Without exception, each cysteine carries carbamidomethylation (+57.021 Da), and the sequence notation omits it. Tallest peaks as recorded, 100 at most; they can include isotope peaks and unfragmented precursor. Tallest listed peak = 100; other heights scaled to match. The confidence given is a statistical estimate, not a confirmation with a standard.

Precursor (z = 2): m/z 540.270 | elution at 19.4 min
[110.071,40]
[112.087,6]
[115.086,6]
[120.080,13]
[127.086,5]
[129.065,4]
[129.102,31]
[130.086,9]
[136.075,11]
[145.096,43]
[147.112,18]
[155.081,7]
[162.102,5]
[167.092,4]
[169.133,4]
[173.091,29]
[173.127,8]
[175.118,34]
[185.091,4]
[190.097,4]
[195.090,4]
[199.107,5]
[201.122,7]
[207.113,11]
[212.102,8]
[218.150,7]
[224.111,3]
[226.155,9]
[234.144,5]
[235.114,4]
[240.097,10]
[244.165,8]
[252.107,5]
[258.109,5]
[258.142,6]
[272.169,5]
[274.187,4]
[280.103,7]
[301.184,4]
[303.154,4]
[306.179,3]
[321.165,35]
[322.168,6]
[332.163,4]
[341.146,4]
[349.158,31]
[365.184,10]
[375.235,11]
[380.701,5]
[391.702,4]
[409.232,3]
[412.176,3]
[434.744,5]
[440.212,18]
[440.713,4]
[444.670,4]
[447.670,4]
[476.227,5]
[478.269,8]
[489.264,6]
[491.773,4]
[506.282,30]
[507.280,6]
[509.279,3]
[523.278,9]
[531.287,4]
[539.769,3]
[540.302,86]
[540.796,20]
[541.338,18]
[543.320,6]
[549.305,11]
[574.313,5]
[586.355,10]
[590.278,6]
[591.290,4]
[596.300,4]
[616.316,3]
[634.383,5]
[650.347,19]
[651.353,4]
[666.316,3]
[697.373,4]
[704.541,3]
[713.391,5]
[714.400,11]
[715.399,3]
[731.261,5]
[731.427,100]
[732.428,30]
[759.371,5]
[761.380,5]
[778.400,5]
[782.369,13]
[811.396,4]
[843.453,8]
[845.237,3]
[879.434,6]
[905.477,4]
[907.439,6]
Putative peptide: TAEQTALM[Oxidation]AK
Chance of being right: 99%
Calculated mass: 1078.5329 Da; Matched intensity: 24%; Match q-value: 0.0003; Species: Homo sapiens
Assigned peaks:
- y1-H2O, 129.102
- y1-NH3, 130.086
- a2, 145.096
- y1, 147.112
- b2-H2O, 155.081
- b2, 173.091
- y2-NH3, 201.122
- y2, 218.150
- y3-CH4SO, 301.184
- internal-ALM[Oxidation], 332.163
- y3, 365.184
- y7-H2O 2+, 380.701
- b4-H2O, 412.176
- y4, 478.269
- y5, 549.305
- y6-CH4SO, 586.355
- y6, 650.347
- y6 isotope, 651.353
- y7-NH3, 761.380
- y7, 778.400
- y8-CH4SO, 843.453
- y8, 907.439

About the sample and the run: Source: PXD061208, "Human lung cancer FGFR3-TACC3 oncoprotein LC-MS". Species: Homo sapiens. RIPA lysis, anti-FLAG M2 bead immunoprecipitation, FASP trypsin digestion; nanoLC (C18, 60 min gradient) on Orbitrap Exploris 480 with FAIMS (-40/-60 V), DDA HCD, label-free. Sample details: strain: A549; material: cell lysate immunoprecipitate; extract: anti-FLAG immunoprecipitation. Proteolysis was carried out with trypsin. The fragmentation method was HCD, and the measurements were made on Orbitrap Exploris 480.